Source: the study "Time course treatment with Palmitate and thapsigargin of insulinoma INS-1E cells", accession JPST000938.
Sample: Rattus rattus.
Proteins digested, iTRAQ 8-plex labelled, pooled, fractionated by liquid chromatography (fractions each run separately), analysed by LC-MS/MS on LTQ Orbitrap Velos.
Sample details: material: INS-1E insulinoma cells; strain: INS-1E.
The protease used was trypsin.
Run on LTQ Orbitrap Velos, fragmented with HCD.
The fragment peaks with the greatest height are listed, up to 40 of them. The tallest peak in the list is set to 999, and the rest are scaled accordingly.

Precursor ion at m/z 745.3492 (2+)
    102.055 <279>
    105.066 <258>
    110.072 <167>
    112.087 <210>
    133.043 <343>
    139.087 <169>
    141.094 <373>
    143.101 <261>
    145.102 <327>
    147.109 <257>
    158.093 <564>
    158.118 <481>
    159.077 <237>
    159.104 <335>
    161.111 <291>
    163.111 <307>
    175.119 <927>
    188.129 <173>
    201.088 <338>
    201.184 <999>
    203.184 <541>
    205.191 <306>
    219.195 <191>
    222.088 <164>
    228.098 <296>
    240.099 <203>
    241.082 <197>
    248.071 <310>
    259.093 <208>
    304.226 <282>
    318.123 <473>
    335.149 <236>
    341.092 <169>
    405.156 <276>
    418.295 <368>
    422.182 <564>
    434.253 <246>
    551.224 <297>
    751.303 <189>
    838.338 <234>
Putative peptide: [+304.2054]-LM[+15.9949]SSAEESC[+57.0215]R 99%
Bonds covered: 7 of 9; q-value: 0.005
Identified fragments:
    102.055 <279> [imm. E]
    105.066 <258> [?]
    110.072 <167> [?]
    112.087 <210> [imm. R-NH3]
    133.043 <343> [imm. C(cam)]
    139.087 <169> [?]
    141.094 <373> [?]
    143.101 <261> [?]
    145.102 <327> [?]
    147.109 <257> [?]
    158.093 <564> [y1-NH3]
    158.118 <481> [?]
    159.077 <237> [?]
    159.104 <335> [?]
    161.111 <291> [?]
    163.111 <307> [?]
    175.119 <927> [y1]
    188.129 <173> [?]
    201.088 <338> [?]
    201.184 <999> [?]
    203.184 <541> [?]
    205.191 <306> [?]
    219.195 <191> [?]
    222.088 <164> [?]
    228.098 <296> [?]
    240.099 <203> [?]
    241.082 <197> [?]
    248.071 <310> [?]
    259.093 <208> [?]
    304.226 <282> [?]
    318.123 <473> [y2-NH3]
    335.149 <236> [y2]
    341.092 <169> [?]
    405.156 <276> [y3-NH3]
    418.295 <368> [b1]
    422.182 <564> [y3]
    434.253 <246> [?]
    551.224 <297> [y4]
    751.303 <189> [y6]
    838.338 <234> [y7]